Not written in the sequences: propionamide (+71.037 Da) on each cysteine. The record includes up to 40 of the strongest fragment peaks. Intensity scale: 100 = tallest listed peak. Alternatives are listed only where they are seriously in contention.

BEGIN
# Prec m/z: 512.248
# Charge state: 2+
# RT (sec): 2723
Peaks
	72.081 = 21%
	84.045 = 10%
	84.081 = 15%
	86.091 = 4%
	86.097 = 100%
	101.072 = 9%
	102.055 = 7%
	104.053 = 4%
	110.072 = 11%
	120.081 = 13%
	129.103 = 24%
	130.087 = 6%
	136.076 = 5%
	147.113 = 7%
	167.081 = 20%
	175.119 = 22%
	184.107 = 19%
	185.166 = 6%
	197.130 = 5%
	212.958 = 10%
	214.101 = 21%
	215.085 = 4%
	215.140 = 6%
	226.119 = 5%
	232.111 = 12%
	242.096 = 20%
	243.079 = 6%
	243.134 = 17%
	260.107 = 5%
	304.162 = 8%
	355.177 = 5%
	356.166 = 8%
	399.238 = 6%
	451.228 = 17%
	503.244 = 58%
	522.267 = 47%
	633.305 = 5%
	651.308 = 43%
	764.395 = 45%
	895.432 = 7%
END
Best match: QMLEAFER
Confidence: 0.99
Modified residues: none
Formula: C44H70N12O14S
Calculated monoisotopic mass: 1022.4855 Da
Share of listed intensity explained: 72%
Precursor neutral mass: 1022.481 Da
Identified fragments:
y_1	175.119
y_2	304.162
y_3	451.228
y_4	522.267
y_5	651.308
y_6	764.395
y_7	895.432
b_2	260.107
y_5-18	633.305
b_2-18	242.096
b_2-17	243.079
b_3-18	355.177
b_3-17	356.166
a_1	101.072
a_2	232.111
precursor-18^2	503.244
LE-28 internal	215.140
LE internal	243.134
imm. E-18	84.045
imm. L/I	86.097
imm. E	102.055
imm. M	104.053
imm. F	120.081

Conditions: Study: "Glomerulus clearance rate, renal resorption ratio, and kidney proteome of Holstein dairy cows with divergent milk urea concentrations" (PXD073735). The analysed material came from Bos taurus. Experimental condition: strain: German Holstein; material: kidney cortex and medulla; medium: total mixed ration, 15% crude protein. Digest: trypsin. The spectra were recorded on Q Exactive HF.